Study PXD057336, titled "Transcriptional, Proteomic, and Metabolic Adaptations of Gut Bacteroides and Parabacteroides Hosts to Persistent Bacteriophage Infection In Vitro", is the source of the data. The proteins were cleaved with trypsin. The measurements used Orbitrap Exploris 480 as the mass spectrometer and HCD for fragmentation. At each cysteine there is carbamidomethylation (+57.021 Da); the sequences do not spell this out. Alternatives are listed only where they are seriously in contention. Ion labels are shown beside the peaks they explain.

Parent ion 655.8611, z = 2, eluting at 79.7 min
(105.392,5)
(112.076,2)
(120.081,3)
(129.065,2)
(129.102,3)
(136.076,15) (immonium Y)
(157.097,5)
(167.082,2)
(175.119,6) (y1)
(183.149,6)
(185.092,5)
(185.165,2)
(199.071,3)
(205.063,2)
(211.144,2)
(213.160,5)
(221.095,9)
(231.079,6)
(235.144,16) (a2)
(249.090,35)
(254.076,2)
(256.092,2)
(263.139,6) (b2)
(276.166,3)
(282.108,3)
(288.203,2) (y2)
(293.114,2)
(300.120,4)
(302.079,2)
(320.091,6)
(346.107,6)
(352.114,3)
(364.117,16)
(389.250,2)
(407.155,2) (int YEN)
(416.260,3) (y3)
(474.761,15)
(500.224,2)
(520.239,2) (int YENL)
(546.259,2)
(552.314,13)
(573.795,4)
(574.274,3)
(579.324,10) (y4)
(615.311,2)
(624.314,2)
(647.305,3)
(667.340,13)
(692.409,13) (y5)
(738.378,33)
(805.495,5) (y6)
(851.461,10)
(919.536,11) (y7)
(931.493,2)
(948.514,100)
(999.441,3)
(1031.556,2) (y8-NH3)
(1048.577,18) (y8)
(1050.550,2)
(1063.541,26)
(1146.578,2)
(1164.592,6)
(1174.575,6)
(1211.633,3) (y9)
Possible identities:
#1 VYENLLYQIR, firm, 99%
PTMs: none; Share of listed intensity explained: 22%; Observed mass: 1309.708 Da; Residues whose order the peaks leave open: none